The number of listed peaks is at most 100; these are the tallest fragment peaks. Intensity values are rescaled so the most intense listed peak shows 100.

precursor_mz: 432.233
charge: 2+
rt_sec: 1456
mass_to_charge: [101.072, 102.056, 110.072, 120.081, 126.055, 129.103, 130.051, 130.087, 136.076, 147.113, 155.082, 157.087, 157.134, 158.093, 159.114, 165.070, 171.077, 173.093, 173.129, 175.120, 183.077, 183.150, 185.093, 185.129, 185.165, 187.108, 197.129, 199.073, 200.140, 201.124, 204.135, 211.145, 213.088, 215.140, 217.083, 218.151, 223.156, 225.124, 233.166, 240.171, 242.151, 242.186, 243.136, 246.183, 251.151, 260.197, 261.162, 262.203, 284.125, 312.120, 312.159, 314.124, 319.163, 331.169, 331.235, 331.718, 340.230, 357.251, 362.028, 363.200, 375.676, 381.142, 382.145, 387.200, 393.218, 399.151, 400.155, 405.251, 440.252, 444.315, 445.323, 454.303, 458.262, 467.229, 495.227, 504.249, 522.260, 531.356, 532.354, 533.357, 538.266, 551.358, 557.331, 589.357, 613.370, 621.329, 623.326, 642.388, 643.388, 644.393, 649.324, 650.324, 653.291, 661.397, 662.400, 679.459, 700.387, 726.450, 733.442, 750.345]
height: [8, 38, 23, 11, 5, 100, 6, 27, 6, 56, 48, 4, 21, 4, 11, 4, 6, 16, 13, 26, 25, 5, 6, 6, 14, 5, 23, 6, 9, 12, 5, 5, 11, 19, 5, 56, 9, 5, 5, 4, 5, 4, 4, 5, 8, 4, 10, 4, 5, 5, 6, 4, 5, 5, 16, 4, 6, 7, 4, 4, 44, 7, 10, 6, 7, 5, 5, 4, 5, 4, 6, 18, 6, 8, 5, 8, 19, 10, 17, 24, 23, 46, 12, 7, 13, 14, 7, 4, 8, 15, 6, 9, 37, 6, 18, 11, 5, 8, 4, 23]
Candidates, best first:
  ELVEM[Oxidation]VK [98%]
Modified residues: oxidation on M5
Intensity explained: 25%
Organism: Homo sapiens
Precursor neutral mass: 862.451 Da
Order not fixed by the main ion series: E1-L2
Peak labels: 102.056 -> a(1), 129.103 -> y(1)-H2O, 130.087 -> y(1)-NH3, 147.113 -> y(1), 215.140 -> a(2), 225.124 -> b(2)-H2O, 243.136 -> b(2), 246.183 -> y(2), 393.218 -> y(3), 458.262 -> y(4)-CH4SO, 504.249 -> y(4)-H2O, 522.260 -> y(4), 557.331 -> y(5)-CH4SO, 621.329 -> y(5)
Another precursor seems to contribute: LPDAYER, charge 2, m/z 432.22; its peaks: 175.120 -> y(1), 211.145 -> b(2), 467.229 -> y(3), 538.266 -> y(4), 653.291 -> y(5), 750.345 -> y(6)

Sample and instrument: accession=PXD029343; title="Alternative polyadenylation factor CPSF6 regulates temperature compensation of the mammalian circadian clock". The specimen is from Homo sapiens. Cells lysed in 4% SDS, reduced/alkylated, acetone-precipitated, LysC/trypsin digested, SDB-RPS StageTip cleanup; 120-min gradient on 50-cm C18 column, nanoLC 1200 coupled to Q Exactive HF-X, data-dependent top-15, label-free quantification. Sample conditions: strain: U-2 OS; material: cells. Proteins were cut into peptides with trypsin. How were the ions fragmented? By HCD.